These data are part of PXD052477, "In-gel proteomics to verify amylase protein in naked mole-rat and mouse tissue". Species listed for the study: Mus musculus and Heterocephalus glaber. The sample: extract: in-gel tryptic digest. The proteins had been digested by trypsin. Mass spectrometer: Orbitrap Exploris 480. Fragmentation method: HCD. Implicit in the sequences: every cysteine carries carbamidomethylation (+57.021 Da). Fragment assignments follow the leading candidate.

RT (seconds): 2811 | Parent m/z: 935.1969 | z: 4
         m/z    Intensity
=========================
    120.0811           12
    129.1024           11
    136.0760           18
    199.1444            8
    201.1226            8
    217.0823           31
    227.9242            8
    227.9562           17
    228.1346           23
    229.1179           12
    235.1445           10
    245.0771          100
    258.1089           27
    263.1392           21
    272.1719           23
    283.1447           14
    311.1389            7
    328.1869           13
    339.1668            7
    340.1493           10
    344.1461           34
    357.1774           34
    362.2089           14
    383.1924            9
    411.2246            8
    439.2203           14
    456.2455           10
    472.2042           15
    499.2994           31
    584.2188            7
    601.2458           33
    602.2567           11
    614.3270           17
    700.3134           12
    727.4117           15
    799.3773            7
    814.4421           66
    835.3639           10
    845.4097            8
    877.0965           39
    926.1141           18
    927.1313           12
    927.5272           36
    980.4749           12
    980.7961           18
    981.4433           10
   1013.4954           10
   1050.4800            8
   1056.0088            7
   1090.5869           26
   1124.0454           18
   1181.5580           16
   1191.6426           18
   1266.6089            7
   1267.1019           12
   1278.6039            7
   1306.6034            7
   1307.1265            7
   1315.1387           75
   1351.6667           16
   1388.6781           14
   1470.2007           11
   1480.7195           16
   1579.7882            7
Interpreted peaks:
  120.0811 immonium F
  136.0760 immonium Y
  199.1444 internal VV
  201.1226 internal IS
  217.0823 a2
  228.1346 internal VQ
  229.1179 internal EV
  235.1445 internal VY-CO
  245.0771 b2
  258.1089 internal QE
  263.1392 internal VY
  272.1719 y2
  283.1447 internal YF-CO
  311.1389 internal YF
  328.1869 internal EVV
  339.1668 internal EVQ-H2O
  344.1461 b3
  357.1774 internal EVQ
  362.2089 internal VVY
  383.1924 internal PAVD
  456.2455 internal VQEV
  472.2042 b4
  499.2994 y4
  584.2188 b5-NH3
  601.2458 b5
  614.3270 y5
  700.3134 b6
  727.4117 y6
  799.3773 b7
  814.4421 y7
  877.0965 y23+++
  926.1141 y24+++
  927.5272 y8
  980.4749 y25+++
  1013.4954 y26+++
  1090.5869 y9
  1124.0454 y19++
  1181.5580 y20++
  1191.6426 y10
  1266.6089 y22++
  1267.1019 y22++ isotope
  1306.6034 y23-NH3++
  1315.1387 y23++
  1351.6667 y11
  1388.6781 y24++
  1470.2007 y25++
  1480.7195 y12
  1579.7882 y13
Possible sequences: {"DEVQEVVYFPAVDHDAESKVECTYISIDQVPR": "99%"}
Modifications: only the fixed ones | Monoisotopic mass: 3736.7567 Da | Share of listed intensity explained: 86% | Cleavages seen: 22 of 31 | From protein: Secernin-1 (Scrn1, Q9CZC8) | Location: 33-64 | Measured neutral mass: 3736.758 Da | Residues whose order the peaks leave open: D1-E2, A11-V12, H14-K19, Q29-V30, P31-R32